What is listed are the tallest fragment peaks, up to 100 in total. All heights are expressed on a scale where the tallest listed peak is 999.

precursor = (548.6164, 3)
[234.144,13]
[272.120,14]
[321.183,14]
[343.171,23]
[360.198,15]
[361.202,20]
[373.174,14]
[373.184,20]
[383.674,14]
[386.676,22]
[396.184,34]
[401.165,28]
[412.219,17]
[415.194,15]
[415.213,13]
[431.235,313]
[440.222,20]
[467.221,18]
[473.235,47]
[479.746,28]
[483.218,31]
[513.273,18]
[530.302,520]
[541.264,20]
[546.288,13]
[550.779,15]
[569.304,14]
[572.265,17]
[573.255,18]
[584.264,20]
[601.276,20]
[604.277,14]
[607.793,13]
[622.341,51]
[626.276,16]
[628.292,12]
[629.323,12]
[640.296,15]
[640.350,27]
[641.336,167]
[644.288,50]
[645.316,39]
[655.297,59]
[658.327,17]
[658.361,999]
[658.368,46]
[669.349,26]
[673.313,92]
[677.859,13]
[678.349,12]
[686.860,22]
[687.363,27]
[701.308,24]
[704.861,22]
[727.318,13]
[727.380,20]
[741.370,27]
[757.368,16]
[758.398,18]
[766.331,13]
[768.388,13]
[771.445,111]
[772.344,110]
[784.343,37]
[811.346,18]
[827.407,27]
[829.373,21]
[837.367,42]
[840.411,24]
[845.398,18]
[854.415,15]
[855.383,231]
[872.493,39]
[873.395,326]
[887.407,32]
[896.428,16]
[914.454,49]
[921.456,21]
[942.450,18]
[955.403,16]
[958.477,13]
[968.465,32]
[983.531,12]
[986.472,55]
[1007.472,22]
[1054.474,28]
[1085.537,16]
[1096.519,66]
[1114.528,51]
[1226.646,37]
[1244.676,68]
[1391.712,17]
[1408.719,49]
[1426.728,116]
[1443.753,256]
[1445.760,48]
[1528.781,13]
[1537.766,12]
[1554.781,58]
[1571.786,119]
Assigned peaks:
360.198,y3 +NAR
431.235,y4 +A
530.302,y5 +V
658.361,y6 +Q
771.445,y7 +I
872.493,y8 +T
622.341,y11++ +KDQ
686.860,y12++ +E
1443.753,y13 +A
272.120,b3 +AEA
401.165,b4 +E
644.288,b6 +KD
772.344,b7 +Q
386.676,b7++
873.395,b8 +T
986.472,b9 +I
1114.528,b10 +Q
343.171,y3-NH3
513.273,y5-NH3
641.336,y6-NH3
983.531,y9-NH3
1226.646,y11-NH3
677.859,y12-H2O++
678.349,y12-NH3++
1426.728,y13-NH3
1554.781,y14-H2O
626.276,b6-H2O
855.383,b8-H2O
968.465,b9-H2O
1096.519,b10-H2O
373.174,a4
845.398,a8
958.477,a9
473.235,int(KDQT)
687.363,y12++ M+1
Sequence: AEAEKDQTIQVANAR
Confidence: 99%
Chemical formula: C67H114N22O26; Mass error: -0.1 ppm; Explained intensity: 70%; Cleavages seen: 10 of 14; Protein match: Band 7 protein (Amuc_0578, B2UPD8); Location: 216-230; Taxon: Akkermansia muciniphila; Measured neutral mass: 1642.827 Da; Stretches of unproven order: A1-E2, K5-D6, N13-R15

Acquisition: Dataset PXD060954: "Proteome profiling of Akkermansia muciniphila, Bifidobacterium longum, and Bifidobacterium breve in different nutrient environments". This sample is of Akkermansia muciniphila ATCC BAA-835 origin. Recorded for this sample: strain: ATCC BAA-835; treatment: monoculture; medium: BHI base medium; material: cell pellet; time: 24 h. Proteolytic enzyme: trypsin. Tandem mass spectra were obtained on timsTOF Pro.